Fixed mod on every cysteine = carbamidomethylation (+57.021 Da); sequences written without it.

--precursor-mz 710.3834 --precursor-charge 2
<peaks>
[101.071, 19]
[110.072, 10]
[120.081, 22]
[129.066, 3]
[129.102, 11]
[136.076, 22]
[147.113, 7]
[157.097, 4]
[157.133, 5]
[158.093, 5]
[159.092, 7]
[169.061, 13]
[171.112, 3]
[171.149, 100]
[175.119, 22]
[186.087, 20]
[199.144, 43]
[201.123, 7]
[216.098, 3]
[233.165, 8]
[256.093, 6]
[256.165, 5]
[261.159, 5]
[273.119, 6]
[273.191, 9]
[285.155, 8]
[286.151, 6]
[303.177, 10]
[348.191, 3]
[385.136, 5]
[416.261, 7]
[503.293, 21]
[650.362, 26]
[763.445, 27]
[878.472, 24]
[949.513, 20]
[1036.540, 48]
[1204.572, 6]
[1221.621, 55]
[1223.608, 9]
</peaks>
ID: VVGQSADLFSLQR, probability 0.99
PTMs: none; Formula: C62H102N18O20; Theoretical neutral mass: 1418.7518 Da; Bonds covered: 11 of 12; Observed mass: 1418.752 Da
Annotated peaks: Imm-Q = 101.07; Imm-F = 120.08; internal-VG-CO = 129.10; internal-VG = 157.10; y1-NH3 = 158.09; a2 = 171.15; y1 = 175.12; internal-GQ = 186.09; b2 = 199.14; internal-SL = 201.12; internal-QS = 216.10; internal-LF-CO = 233.17; b3 = 256.17; internal-LF = 261.16; internal-GQS = 273.12; internal-VGQ = 285.16; y2-NH3 = 286.15; y2 = 303.18; internal-LFS = 348.19; y3 = 416.26; y4 = 503.29; y5 = 650.36; y6 = 763.45; y7 = 878.47; y8 = 949.51; y9 = 1036.54; y11 = 1221.62

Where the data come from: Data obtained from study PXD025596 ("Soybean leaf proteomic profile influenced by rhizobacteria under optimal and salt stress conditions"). Source species: Glycine max. The sample: material: leaf; setting: growth chamber, vermiculite; time: 28 days after planting. Enzymatic digestion was performed using trypsin. Instrument | Q Exactive HF.